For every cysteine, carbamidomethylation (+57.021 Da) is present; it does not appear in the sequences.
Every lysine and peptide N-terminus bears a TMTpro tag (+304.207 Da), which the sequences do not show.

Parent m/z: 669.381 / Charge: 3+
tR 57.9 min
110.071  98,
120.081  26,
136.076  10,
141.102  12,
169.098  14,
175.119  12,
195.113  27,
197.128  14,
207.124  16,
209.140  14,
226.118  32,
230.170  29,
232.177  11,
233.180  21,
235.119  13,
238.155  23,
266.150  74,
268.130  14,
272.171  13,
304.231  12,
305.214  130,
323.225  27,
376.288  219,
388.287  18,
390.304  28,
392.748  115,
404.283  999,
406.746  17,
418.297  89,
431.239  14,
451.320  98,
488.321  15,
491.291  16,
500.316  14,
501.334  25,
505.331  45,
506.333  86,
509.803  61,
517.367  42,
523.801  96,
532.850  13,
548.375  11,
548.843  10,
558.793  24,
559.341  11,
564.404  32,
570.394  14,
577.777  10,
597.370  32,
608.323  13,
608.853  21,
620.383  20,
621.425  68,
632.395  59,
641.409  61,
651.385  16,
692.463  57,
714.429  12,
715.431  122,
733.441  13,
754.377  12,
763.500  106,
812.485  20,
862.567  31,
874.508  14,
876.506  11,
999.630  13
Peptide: IVDT[Phospho]PPHVAAGLK [almost certain, 99%]
PTMs: phosphorylation on T4; Formula: C76[13C]14H151N18[15N]4O26P; Calculated mass: 2005.1259 Da; Cleavages seen: 12 of 12; Measured neutral mass: 2005.121 Da; Specificity: one end was not made by the enzyme; Order not fixed by the main ion series: none
Interpreted peaks:
451.320 → y1
564.404 → y2
621.425 → y3
692.463 → y4
763.500 → y5
862.567 → y6
999.630 → y7
500.316 → y7(2+)
548.843 → y8(2+)
597.370 → y9(2+)
418.297 → b1
517.367 → b2
632.395 → b3
715.431 → b4-98
812.485 → b5-98
523.801 → b7-98(2+)
608.853 → b9-98(2+)
390.304 → a1
431.239 → int. PPHV
110.071 → imm(H)
305.214 → cleaved tag

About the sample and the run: The sample comes from Homo sapiens. Sample conditions: strain: HEC-50B; material: cells; time: 12 days culture; extract: phosphopeptides (Fe-NTA enrichment); mixed conditions: wild type and MAPK14 knockout, 2D monolayer and 3D spheroid; fraction: 1. Protein cleavage by trypsin. Fragmentation was carried out by HCD, with Orbitrap Exploris 480 as the instrument.